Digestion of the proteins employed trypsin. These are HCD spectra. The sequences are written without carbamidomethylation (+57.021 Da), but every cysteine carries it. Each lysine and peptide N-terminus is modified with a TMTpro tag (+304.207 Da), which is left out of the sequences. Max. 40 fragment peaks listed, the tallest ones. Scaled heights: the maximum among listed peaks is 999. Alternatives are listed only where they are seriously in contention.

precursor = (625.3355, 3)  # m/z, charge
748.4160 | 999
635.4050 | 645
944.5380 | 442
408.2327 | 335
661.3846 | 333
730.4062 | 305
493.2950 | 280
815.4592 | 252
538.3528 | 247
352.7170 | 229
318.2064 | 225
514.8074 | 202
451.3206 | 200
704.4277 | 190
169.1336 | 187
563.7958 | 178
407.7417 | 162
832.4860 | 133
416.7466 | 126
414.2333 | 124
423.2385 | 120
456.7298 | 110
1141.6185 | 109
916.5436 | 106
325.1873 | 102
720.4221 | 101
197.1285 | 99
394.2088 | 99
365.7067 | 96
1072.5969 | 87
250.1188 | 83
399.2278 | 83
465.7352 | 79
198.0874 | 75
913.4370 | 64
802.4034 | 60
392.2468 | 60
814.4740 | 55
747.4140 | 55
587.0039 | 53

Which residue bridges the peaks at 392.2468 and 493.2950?
The residue mass of threonine (T) is 101.0477, which matches the gap of 101.0482.

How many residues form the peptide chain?
It contains 12 residues.

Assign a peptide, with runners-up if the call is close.
STPASPVQS[Phospho]PSK
P(correct): 99%
Could also be: none close

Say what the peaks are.
int. PV-CO 169.1336 | int. PV 197.1285 | y3++ 318.2064 | int. PVQ 325.1873 | y4-H3PO4++ 352.7170 | b1+ 392.2468 | y5-H3PO4++ 416.7466 | y1+ 451.3206 | y5-H2O++ 456.7298 | y5++ 465.7352 | b2+ 493.2950 | y7-H3PO4++ 514.8074 | y2+ 538.3528 | y7++ 563.7958 | y3+ 635.4050 | b4+ 661.3846 | y4-H3PO4+ 704.4277 | a5+ 720.4221 | b5-H2O+ 730.4062 | b5+ 748.4160 | y4+ 802.4034 | y5-H3PO4+ 832.4860 | y5-NH3+ 913.4370 | a7+ 916.5436 | b7+ 944.5380 | b8+ 1072.5969 | b9-H3PO4+ 1141.6185

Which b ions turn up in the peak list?
b1, b2, b4, b5, b7 and b8.